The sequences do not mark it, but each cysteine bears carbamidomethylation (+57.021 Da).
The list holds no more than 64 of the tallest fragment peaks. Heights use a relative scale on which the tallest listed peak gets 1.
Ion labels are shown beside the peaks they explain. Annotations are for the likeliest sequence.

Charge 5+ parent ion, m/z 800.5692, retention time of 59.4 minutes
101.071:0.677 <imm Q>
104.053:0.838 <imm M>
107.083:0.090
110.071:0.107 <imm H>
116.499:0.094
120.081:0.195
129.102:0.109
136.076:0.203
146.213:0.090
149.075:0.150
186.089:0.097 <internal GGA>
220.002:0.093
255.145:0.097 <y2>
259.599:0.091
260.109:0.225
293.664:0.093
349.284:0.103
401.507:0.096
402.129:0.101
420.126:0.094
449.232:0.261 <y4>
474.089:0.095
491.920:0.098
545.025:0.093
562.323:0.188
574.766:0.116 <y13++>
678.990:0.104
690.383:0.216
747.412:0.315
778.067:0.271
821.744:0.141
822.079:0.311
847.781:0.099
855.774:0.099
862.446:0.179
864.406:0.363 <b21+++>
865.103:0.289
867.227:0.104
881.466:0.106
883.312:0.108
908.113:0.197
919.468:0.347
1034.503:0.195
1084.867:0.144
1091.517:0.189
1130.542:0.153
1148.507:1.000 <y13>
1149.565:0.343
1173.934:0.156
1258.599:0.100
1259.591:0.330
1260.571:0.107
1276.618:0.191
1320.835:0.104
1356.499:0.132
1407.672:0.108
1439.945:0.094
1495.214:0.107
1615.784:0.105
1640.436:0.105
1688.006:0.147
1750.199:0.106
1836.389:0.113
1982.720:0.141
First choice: EAELRRMQEMIARMQAQMQMQMQGGDGDGGALGHHV as its M+1 isotope [0.55] or anything else [0.45]
Measured neutral mass: 3997.810 Da (M+1 peak)

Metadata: Organism of origin: Homo sapiens. Which fragmentation method? HCD.